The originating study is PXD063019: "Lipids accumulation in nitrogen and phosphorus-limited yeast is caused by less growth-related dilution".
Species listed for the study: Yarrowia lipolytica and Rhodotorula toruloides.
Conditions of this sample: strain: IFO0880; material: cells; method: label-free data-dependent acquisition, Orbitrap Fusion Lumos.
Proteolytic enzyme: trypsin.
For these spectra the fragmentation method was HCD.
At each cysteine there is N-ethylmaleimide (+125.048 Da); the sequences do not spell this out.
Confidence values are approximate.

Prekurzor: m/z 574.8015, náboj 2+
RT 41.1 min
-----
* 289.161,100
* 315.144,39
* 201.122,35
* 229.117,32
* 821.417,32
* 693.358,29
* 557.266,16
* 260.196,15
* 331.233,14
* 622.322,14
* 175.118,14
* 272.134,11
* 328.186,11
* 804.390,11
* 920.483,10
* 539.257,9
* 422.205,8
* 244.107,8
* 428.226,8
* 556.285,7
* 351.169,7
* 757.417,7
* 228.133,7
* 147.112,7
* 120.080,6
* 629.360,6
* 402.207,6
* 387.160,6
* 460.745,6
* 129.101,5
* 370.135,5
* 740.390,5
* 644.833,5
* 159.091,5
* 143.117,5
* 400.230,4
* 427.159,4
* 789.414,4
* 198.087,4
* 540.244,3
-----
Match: DLVQATVAGM(+15.99)K
Certainty: 0.99
Modifications: oxidation on M10; Formula: C48H85N13O17S; Calculated monoisotopic mass: 1147.5907 Da; Precursor mass error: -2.0 ppm; Intensity explained: 43%; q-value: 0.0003; Stretches of unproven order: D1-L2, T6-V7, G9-M10
Annotated peaks: {"y1": 147.112, "y3": 351.169, "y4": 422.205, "y6": 622.322, "y7": 693.358, "y8": 821.417, "y9": 920.483, "y9²⁺": 460.745, "b2": 229.117, "b3": 328.186, "y1-H2O": 129.101, "y7-CH4SO": 629.360, "y8-CH4SO": 757.417, "y8-NH3": 804.390, "y8-H2O²⁺": 402.207, "a2": 201.122, "internal VAG": 228.133}